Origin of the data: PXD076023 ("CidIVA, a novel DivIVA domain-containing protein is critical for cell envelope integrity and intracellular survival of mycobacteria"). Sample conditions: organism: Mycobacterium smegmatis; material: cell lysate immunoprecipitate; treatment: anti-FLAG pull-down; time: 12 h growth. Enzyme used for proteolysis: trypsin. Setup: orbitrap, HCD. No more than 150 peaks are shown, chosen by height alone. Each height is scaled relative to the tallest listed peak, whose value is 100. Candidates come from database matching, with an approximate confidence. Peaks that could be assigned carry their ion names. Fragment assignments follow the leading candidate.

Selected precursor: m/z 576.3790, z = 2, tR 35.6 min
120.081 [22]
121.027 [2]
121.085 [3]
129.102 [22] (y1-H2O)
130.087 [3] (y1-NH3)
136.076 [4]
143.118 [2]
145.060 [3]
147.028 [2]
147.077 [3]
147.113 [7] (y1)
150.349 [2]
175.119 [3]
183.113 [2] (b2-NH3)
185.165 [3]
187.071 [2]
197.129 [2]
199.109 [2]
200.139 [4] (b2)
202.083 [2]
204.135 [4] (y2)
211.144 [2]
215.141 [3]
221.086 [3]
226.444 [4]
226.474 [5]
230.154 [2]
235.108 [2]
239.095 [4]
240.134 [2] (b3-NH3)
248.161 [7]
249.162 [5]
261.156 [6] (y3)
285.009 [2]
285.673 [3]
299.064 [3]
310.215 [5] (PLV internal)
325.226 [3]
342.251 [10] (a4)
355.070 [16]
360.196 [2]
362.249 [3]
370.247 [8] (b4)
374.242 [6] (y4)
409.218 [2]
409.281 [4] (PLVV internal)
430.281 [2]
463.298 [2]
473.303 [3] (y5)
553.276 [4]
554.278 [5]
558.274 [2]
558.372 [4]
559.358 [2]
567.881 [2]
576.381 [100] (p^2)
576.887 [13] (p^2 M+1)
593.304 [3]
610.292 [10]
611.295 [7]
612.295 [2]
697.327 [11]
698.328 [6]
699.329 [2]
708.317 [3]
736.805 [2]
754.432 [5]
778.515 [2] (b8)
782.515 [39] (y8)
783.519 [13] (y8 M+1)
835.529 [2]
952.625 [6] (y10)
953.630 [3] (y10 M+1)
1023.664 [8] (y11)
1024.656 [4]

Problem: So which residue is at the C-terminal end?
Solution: K = lysine.

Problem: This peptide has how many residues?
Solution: It contains 12 residues.

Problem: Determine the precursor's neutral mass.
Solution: 1150.743 Da, which is the difference m/z − 1.00728 multiplied by 2.

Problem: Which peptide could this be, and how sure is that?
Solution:
1. KAGIPLVVLGGK (confidence 0.99)

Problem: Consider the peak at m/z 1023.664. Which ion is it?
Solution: The signal at m/z 1023.664 is annotated y11: the last 11 residues (AGIPLVVLGGK), charge 1+.

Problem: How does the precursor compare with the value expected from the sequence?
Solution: With a calculated m/z of 576.3792, the error comes to -0.3 ppm.

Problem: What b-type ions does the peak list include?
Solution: b2, b4 and b8.